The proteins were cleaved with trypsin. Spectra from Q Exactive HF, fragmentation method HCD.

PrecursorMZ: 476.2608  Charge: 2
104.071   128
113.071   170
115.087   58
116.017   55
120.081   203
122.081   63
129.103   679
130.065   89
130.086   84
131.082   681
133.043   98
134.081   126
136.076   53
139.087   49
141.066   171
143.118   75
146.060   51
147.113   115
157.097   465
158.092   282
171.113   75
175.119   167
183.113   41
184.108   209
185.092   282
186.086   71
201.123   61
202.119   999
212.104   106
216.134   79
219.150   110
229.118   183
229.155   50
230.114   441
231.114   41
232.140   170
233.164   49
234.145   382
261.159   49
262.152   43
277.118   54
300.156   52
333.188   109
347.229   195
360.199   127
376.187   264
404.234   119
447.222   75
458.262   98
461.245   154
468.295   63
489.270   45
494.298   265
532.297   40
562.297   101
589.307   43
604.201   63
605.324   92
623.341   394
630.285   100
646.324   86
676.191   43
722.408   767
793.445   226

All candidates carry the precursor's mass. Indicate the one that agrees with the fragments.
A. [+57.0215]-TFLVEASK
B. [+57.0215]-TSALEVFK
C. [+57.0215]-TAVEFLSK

Candidate C.

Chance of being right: 85%
What each peak is:
| m/z | ion |
|---|---|
| 202.12 | a2 |
| 722.41 | y6 |
| 131.08 | a1 |
| 129.10 | y1-H2O |
| 230.11 | b2 |
| 623.34 | y5 |
| 234.15 | y2 |
| 494.30 | y4 |
| 376.19 | internal VEF |
| 793.45 | y7 |
| 120.08 | imm F |
| 347.23 | y3 |
| 229.12 | internal VE |
| 147.11 | y1 |
| 212.10 | b2-H2O |
| 605.32 | y5-H2O |
| 130.09 | y1-NH3 |
| 216.13 | y2-H2O |
| 171.11 | internal AV |
| 143.12 | internal AV-CO |
| 447.22 | internal AVEF |
| 201.12 | internal LS |
| 277.12 | internal EF |
| 300.16 | internal AVE |
| 233.16 | internal FL-CO |
| 261.16 | internal FL |
| 489.27 | internal VEFL |
| 183.11 | internal LS-H2O |